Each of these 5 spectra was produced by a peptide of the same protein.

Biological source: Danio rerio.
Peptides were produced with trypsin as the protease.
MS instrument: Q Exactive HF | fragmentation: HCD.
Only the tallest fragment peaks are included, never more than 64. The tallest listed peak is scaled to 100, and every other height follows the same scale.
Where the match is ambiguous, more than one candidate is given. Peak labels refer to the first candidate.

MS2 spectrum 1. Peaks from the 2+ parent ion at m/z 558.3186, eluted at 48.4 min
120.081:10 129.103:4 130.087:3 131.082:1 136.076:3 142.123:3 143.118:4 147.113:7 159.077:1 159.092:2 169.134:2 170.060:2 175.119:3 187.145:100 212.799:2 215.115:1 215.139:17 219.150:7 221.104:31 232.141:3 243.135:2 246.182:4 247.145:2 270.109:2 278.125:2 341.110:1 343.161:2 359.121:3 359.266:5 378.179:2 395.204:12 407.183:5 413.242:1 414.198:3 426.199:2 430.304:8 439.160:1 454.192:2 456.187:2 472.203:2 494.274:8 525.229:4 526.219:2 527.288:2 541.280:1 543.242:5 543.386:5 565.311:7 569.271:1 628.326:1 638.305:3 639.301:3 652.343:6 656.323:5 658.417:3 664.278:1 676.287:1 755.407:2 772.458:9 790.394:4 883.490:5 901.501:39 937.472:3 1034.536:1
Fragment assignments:
- 129.103: y1-H2O+
- 130.087: y1-NH3+
- 147.113: y1+
- 187.145: a2+
- 215.139: b2+
- 243.135: internal IE
- 246.182: y2+
- 341.110: internal END-H2O
- 343.161: internal NDI
- 359.121: internal END
- 359.266: y3+
- 413.242: internal DIAL
- 414.198: internal NDIA
- 430.304: y4+
- 472.203: internal IEND
- 543.386: y5+
- 658.417: y6+
- 772.458: y7+
- 883.490: y8-H2O+
- 901.501: y8+
Candidate peptides:
- TIENDIALVK, probability 0.99

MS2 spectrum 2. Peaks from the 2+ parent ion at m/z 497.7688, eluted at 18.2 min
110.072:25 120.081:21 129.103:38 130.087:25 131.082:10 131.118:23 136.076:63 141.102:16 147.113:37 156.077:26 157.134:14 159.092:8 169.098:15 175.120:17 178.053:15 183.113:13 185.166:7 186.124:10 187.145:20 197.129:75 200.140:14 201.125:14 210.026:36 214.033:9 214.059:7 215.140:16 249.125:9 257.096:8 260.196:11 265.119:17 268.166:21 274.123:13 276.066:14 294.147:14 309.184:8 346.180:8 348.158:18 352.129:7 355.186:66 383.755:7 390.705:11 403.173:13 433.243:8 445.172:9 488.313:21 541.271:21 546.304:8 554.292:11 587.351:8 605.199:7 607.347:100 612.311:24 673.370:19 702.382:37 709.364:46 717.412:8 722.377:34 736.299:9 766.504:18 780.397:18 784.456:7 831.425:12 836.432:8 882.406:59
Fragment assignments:
- 110.072: H immonium
- 156.077: y1+
- 187.145: a2+
- 197.129: b2-H2O+
- 215.140: b2+
- 268.166: b3-H2O+
- 346.180: y7-H2O++
- 355.186: y7++
- 390.705: y8++
- 541.271: y5+
- 554.292: internal PASLNA
- 612.311: y6+
- 709.364: y7+
- 780.397: y8+
Candidate peptides:
- LTAPASLNAH, probability 0.99

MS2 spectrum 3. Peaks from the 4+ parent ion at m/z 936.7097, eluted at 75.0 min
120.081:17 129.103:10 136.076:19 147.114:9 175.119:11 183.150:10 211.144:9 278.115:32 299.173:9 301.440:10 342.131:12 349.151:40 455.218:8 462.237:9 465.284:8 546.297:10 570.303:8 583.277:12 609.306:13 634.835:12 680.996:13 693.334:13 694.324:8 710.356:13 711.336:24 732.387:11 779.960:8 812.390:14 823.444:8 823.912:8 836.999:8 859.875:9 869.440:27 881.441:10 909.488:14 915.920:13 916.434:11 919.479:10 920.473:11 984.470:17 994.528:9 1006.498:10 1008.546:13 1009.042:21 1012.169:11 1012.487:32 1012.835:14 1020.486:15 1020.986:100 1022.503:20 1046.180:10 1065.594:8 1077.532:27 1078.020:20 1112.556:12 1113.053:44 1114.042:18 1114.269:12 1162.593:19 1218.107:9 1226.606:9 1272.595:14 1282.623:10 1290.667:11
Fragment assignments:
- 120.081: F immonium
- 136.076: Y immonium
- 175.119: y1+
- 183.150: internal LP-CO
- 211.144: internal LP
- 278.115: b2+
- 299.173: internal NAL
- 342.131: internal PDE
- 349.151: b3+
- 455.218: internal PDEL
- 462.237: b4+
- 546.297: y5+
- 583.277: internal PDELQ
- 609.306: b5+
- 680.996: y17+++
- 693.334: b6-NH3+
- 694.324: y11++
- 710.356: b6+
- 711.336: internal PDELQQ
- 732.387: y6+
- 869.440: y7+
- 915.920: y15++
- 984.470: y8+
- 1012.169: y26+++
- 1012.487: y17-NH3++
- 1020.986: y17++
- 1077.532: y18++
- 1112.556: y9+
- 1113.053: y19++
- 1162.593: y20++
- 1218.107: y21-NH3++
- 1226.606: y21++
- 1272.595: y10+
Candidate peptides:
- YNALFTPDELQQVALPLLSNEDC[+57.0215]KN[+0.9840]HWGSNIR, probability 0.99

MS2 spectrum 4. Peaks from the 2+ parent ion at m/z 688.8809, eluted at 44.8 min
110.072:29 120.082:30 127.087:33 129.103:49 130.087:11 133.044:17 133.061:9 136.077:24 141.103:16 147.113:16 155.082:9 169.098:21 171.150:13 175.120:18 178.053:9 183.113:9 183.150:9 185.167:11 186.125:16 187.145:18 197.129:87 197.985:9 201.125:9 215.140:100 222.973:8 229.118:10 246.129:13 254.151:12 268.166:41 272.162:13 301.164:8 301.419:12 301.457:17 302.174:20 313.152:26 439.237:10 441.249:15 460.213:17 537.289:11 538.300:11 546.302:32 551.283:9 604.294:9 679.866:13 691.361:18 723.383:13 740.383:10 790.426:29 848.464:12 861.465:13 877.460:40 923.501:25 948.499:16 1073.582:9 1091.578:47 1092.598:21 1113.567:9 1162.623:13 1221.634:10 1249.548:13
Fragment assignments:
- 110.072: H immonium
- 187.145: a2+
- 197.129: b2-H2O+
- 215.140: b2+
- 254.151: internal ASL-H2O
- 268.166: b3-H2O+
- 272.162: internal ASL
- 302.174: y3+
- 537.289: y11-H2O++
- 538.300: y5+
- 546.302: y11++
- 679.866: precursor-H2O++
- 723.383: y7+
- 923.501: y9+
- 1073.582: y11-H2O+
- 1091.578: y11+
- 1162.623: b12+
Candidate peptides:
- LTAPASLNAHVSPV, probability 0.99

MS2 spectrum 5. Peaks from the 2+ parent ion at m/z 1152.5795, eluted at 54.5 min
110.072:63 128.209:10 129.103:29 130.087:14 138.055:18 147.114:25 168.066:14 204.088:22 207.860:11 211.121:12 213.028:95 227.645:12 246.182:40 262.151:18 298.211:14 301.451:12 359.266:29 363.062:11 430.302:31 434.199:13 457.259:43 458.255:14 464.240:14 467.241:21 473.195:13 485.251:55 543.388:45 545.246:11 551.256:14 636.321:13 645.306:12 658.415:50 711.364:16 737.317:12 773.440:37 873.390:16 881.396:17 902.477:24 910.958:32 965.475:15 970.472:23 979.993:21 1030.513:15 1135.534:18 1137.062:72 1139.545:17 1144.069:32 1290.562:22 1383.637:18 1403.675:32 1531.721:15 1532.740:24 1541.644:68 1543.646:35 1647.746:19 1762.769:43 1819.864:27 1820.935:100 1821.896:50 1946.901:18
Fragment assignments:
- 110.072: H immonium
- 129.103: y1-H2O+
- 130.087: y1-NH3+
- 147.114: y1+
- 246.182: y2+
- 298.211: internal IAL
- 359.266: y3+
- 430.302: y4+
- 457.259: a4+
- 467.241: b4-H2O+
- 485.251: b4+
- 543.388: y5+
- 645.306: b11++
- 658.415: y6+
- 773.440: y7+
- 881.396: b15++
- 902.477: y8+
- 970.472: y17-NH3++
- 1144.069: precursor-NH3++
- 1531.721: b13+
Candidate peptides:
- VFTHPQYNSNTIEN[+0.9840]DIALVK, probability 0.99

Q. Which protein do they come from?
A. chymotrypsin (ctrb.3, Q561U4).

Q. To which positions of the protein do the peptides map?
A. VFTHPQYNSNTIENDIALVK (108-127), TIENDIALVK (118-127), LTAPASLNAH (128-137), LTAPASLNAHVSPV (128-141), YNALFTPDELQQVALPLLSNEDCKNHWGSNIR (166-197).

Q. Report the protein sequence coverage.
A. In residues: 66 of 265, or 25%.